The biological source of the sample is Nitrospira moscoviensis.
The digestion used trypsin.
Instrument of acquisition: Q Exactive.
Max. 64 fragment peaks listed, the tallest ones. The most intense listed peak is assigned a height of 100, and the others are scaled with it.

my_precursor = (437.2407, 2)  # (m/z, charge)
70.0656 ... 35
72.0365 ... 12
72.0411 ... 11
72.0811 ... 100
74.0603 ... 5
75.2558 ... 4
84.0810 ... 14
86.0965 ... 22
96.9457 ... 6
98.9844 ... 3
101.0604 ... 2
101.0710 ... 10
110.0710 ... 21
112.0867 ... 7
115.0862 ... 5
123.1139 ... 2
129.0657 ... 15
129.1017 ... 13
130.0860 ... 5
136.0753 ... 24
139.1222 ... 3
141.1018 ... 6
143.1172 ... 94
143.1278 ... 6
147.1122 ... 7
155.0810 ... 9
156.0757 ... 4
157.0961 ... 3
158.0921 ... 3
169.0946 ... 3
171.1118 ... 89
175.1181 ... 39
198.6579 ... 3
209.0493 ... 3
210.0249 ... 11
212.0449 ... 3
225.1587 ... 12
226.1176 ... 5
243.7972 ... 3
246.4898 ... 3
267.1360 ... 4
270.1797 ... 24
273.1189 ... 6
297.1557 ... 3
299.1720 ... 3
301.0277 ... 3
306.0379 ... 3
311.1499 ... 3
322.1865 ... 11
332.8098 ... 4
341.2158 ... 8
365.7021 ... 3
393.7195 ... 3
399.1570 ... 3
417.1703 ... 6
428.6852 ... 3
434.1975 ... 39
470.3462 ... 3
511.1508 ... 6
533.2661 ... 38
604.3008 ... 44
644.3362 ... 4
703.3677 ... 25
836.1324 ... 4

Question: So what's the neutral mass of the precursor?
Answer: 872.467 Da, found by subtracting 1.00728 from the m/z and multiplying the difference by 2.

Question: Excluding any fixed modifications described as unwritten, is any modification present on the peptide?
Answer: No modifications to list.

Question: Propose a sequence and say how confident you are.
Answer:
1. AVVAVGSDR [0.99]

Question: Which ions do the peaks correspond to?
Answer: 72.0811: V immonium, 112.0867: R-NH3 immonium, 129.1017: internal-VG-CO, 143.1172: a2, 157.0961: internal-VG, 158.0921: y1-NH3, 171.1118: b2, 175.1181: y1, 267.1360: y5²⁺, 270.1797: b3, 273.1189: y2-NH3, 341.2158: b4, 417.1703: y4-NH3, 434.1975: y4, 533.2661: y5, 604.3008: y6, 703.3677: y7

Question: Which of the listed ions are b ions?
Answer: b2, b3 and b4.

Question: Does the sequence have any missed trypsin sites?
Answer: It has none.